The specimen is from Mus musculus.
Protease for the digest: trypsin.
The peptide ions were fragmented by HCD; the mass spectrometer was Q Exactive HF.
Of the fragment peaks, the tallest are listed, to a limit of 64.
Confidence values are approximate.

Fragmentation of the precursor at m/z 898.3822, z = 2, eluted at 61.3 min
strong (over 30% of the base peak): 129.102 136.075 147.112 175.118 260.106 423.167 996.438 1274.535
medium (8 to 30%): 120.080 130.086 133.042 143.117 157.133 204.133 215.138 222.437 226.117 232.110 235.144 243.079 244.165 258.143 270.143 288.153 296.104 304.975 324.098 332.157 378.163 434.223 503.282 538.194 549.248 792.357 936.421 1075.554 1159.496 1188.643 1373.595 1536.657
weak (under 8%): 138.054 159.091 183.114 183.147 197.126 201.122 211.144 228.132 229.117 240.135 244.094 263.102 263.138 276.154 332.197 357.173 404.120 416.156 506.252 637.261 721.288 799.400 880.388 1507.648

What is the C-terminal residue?
K (lysine).

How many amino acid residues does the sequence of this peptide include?
14 residues in total.

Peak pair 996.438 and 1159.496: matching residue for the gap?
The distance between the peaks is 163.058, which fits the residue mass of tyrosine (Y), 163.063.

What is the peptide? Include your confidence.
VC(cam)YVDYGFC(cam)ENIEK
Estimated confidence: very strong, 99%
Competing matches: none

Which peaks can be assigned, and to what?
- y1, 147.112
- y2, 276.154
- y4, 503.282
- y6, 792.357
- y8, 996.438
- y9, 1159.496
- y10, 1274.535
- y11, 1373.595
- y12, 1536.657
- b2, 260.106
- b3, 423.167
- b5, 637.261
- y1-H2O, 129.102
- y1-NH3, 130.086
- y2-H2O, 258.143
- a2, 232.110
- internal-NI, 228.132
- internal-YV-CO, 235.144
- internal-EN, 244.094
- internal-YV, 263.138
- internal-C(cam)Y-CO, 296.104
- internal-C(cam)Y, 324.098
- internal-ENI, 357.173
- internal-YVD, 378.163
- internal-C(cam)EN, 404.120
- internal-C(cam)YVD, 538.194
- imm F, 120.080
- imm C(cam), 133.042
- imm Y, 136.075

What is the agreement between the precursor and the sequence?
That is an error of -5.3 ppm, since the calculated m/z is 898.3869.

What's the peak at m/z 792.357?
The annotation at m/z 792.357 is y6, which stands for the last 6 residues (CENIEK), charge 1+.

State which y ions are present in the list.
y1, y2, y4, y6, y8, y9, y10, y11 and y12.